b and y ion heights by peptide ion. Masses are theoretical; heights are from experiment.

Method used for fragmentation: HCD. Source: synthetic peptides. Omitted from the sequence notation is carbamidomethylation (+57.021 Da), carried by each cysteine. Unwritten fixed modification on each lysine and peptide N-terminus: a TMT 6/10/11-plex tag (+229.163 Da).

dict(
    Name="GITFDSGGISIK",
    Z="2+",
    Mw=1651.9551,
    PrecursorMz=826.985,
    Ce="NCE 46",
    mass=[287.19, 376.28, 400.28, 489.36, 501.32, 576.39, 648.39, 689.48, 746.50, 763.42, 803.52, 850.45, 890.55, 907.47, 964.49, 1005.58, 1077.58, 1164.61],
    abundance=[100, 52, 47, 13, 29, 18, 8, 2, 2, 30, 3, 6, 4, 8, 15, 1, 2, 2],
    label=["b1", "y1", "b2", "y2", "b3", "y3", "b4", "y4", "y5", "b5", "y6", "b6", "y7", "b7", "b8", "y8", "b9", "b10"]
)

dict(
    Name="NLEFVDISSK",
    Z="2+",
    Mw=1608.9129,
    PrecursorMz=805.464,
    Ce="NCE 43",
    mass=[344.21, 376.28, 457.30, 463.31, 550.34, 586.34, 663.42, 733.41, 778.45, 832.48, 877.52, 947.50, 1024.59, 1060.59, 1147.62, 1153.63, 1266.71],
    abundance=[100, 25, 31, 20, 25, 56, 22, 21, 11, 7, 5, 29, 4, 3, 1, 2, 1],
    label=["b1", "y1", "b2", "y2", "y3", "b3", "y4", "b4", "y5", "b5", "y6", "b6", "y7", "b7", "b8", "y8", "y9"]
)

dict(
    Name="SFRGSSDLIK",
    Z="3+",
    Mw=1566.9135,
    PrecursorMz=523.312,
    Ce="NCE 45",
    mass=[310.69, 317.20, 339.20, 376.28, 426.23, 464.27, 483.75, 489.36, 540.29, 596.83, 602.44, 620.37, 717.47, 804.50, 851.46, 891.53, 948.56, 966.48, 1079.57, 1192.65],
    abundance=[8, 18, 5, 87, 5, 15, 100, 41, 8, 2, 21, 3, 5, 5, 3, 3, 5, 47, 6, 3],
    label=["b3++", "b1", "b4++", "y1", "b6++", "b2", "b7++", "y2", "b8++", "b9++", "y3", "b3", "y4", "y5", "b6", "y6", "y7", "b7", "b8", "b9"]
)

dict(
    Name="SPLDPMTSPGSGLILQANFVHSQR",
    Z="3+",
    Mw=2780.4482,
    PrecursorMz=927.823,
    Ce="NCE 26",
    mass=[175.12, 317.20, 390.21, 527.27, 600.32, 626.34, 642.37, 656.86, 862.47, 870.46, 887.45, 905.98, 958.49, 971.51, 1058.54, 1070.55, 1086.54, 1196.63, 1199.63, 1312.71, 1469.75],
    abundance=[12, 12, 25, 38, 25, 12, 100, 12, 50, 25, 25, 12, 50, 38, 62, 50, 50, 12, 50, 25, 12],
    label=["y1", "b1", "y3", "y4", "y10++", "y5", "b4", "y11++", "y16++", "b6", "y7", "y17++", "y8", "b7", "b8", "y20++", "y9", "b21++", "y10", "y11", "b13"]
)

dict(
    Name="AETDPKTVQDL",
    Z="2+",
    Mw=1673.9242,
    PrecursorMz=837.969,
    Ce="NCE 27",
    mass=[301.21, 375.19, 430.25, 531.30, 550.82, 601.35, 646.32, 650.88, 714.91, 772.42, 1029.61, 1144.64, 1245.69, 1374.73],
    abundance=[6, 2, 10, 3, 6, 7, 100, 19, 23, 97, 59, 2, 3, 2],
    label=["b1", "y3", "b2", "b3", "b6++", "b7++", "b4", "b8++", "b9++", "b10++", "y7", "y8", "y9", "y10"]
)

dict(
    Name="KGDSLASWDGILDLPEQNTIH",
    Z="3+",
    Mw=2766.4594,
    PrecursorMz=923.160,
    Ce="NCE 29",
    mass=[156.08, 269.16, 370.21, 380.24, 419.71, 480.30, 484.25, 515.82, 559.33, 612.31, 652.37, 709.89, 738.40, 759.48, 794.94, 838.41, 851.48, 909.00, 951.49, 965.54, 1030.63, 1066.52, 1078.59, 1117.66, 1142.61, 1179.60, 1199.64, 1250.16, 1292.68, 1306.70, 1349.71, 1418.77, 1464.73],
    abundance=[47, 11, 6, 25, 6, 8, 6, 17, 22, 6, 14, 72, 58, 6, 81, 53, 39, 100, 19, 58, 6, 19, 6, 6, 3, 19, 3, 6, 3, 8, 8, 3, 3],
    label=["y1", "y2", "y3", "b3++", "y7++", "b5++", "y4", "b6++", "b7++", "y5", "b8++", "b9++", "b10++", "b3", "b11++", "y7", "b12++", "b13++", "y8", "b14++", "b6", "y9", "b16++", "b7", "b17++", "y10", "b18++", "b19++", "y11", "b20++", "y12", "b9", "y13"]
)

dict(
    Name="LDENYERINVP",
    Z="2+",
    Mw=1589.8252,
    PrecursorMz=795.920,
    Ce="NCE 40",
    mass=[116.07, 215.14, 343.25, 458.28, 575.29, 587.32, 598.37, 631.83, 688.85, 701.37, 727.41, 738.39, 864.43, 890.47, 993.47, 1004.52, 1133.56, 1248.59, 1376.70],
    abundance=[31, 6, 36, 100, 45, 38, 33, 5, 67, 81, 7, 11, 51, 9, 34, 21, 65, 22, 3],
    label=["y1", "y2", "b1", "b2", "b7++", "b3", "y5", "b8++", "b9++", "b4", "y6", "b10++", "b5", "y7", "b6", "y8", "y9", "y10", "b9"]
)

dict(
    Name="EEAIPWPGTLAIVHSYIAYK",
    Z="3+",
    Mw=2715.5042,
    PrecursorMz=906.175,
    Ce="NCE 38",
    mass=[359.21, 376.28, 488.26, 539.34, 555.81, 559.29, 610.38, 672.38, 723.46, 769.43, 881.51, 886.52, 955.51, 973.56, 974.55, 1110.61, 1209.68, 1322.77, 1393.80],
    abundance=[5, 27, 21, 24, 8, 46, 41, 100, 21, 8, 4, 24, 65, 33, 16, 22, 12, 5, 4],
    label=["b1", "y1", "b2", "y2", "y7++", "b3", "y3", "b4", "y4", "b5", "y14++", "y5", "b6", "y6", "y15++", "y7", "y8", "y9", "y10"]
)

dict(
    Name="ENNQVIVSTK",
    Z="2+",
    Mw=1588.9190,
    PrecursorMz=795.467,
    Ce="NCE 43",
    mass=[359.21, 376.28, 473.26, 477.32, 564.36, 587.30, 663.42, 715.36, 776.51, 814.43, 875.58, 927.51, 1026.58],
    abundance=[43, 39, 30, 25, 55, 45, 34, 100, 20, 72, 8, 26, 7],
    label=["b1", "y1", "b2", "y2", "y3", "b3", "y4", "b4", "y5", "b5", "y6", "b6", "b7"]
)

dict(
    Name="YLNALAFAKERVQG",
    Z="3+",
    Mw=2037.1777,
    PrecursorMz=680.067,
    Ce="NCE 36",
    mass=[393.23, 459.27, 506.32, 620.36, 691.40, 804.48, 823.48, 875.52],
    abundance=[50, 25, 25, 50, 100, 25, 25, 25],
    label=["b1", "y4", "b2", "b3", "b4", "b5", "y13++", "b6"]
)

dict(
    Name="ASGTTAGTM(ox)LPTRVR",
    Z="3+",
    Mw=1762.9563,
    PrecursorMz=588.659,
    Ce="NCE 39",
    mass=[175.12, 274.19, 301.21, 314.70, 371.24, 445.26, 546.31, 628.39, 647.36, 718.39, 741.47, 745.90, 775.41, 876.46],
    abundance=[100, 11, 22, 44, 22, 11, 33, 67, 56, 33, 11, 11, 44, 22],
    label=["y1", "y2", "b1", "y5++", "y6++", "b3", "b4", "y5", "b5", "b6", "y6", "b13++", "b7", "b8"]
)